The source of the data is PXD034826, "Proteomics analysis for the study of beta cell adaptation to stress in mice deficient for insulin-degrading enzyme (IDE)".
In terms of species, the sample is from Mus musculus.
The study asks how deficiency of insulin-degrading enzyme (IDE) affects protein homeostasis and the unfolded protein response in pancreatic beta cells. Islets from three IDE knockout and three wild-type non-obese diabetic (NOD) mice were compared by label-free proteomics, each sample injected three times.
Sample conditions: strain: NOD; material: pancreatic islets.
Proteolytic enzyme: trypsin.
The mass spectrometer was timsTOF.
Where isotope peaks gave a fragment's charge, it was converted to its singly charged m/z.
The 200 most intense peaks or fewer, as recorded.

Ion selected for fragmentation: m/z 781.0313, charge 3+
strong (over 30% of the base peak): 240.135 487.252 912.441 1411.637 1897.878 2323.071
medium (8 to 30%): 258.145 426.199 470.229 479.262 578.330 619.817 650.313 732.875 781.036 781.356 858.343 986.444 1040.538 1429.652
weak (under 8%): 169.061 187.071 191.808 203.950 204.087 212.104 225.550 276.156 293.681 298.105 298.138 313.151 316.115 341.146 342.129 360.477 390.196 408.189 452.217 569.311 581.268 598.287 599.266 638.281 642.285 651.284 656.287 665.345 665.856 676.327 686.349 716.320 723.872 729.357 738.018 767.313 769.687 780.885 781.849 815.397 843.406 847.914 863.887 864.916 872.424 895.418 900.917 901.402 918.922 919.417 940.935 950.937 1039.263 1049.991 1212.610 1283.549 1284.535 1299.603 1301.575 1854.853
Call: EGEKPDEKESGDKPEAQKPNE (0.99)
Formula: C96H153N27O41
Monoisotopic mass: 2340.0717 Da
Precursor mass error: +0.1 ppm
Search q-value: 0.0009
Protein's organism: Mus musculus
Termini: one end was not made by the enzyme
Residues whose order the peaks leave open: E7-E9, G11-D12, K18-E21
Peak assignments: 169.06 [b2-H2O+], 187.07 [b2+], 212.10 [internal PN], 240.14 [internal EK-H2O], 258.15 [internal EK], 298.11 [b3-H2O+], 298.14 [internal PEA], 316.12 [b3+], 341.15 [y3-H2O+], 342.13 [y3-NH3+], 426.20 [b4-H2O+], 470.23 [y4-NH3+], 487.25 [y4+], 598.29 [y5-NH3+], 599.27 [internal PDEKE], 638.28 [b6-H2O+], 642.29 [b12-H2O++], 650.31 [y12++], 651.28 [b12++], 656.29 [b6+], 686.35 [y6+], 738.02 [y20+++], 767.31 [b7-H2O+], 781.04 [parent+++], 815.40 [y7+], 843.41 [y15++], 863.89 [b16++], 895.42 [b8-H2O+], 900.92 [y16++], 912.44 [y8+], 918.92 [b17-H2O++], 919.42 [b17-H2O++ 13C], 940.94 [y17-NH3++], 1040.54 [y9+], 1212.61 [y11+], 1283.55 [b12-H2O+], 1284.54 [b12-NH3+], 1299.60 [y12+], 1301.58 [b12+], 1411.64 [b13-H2O+], 1429.65 [b13+], 1854.85 [b17+], 1897.88 [y17+]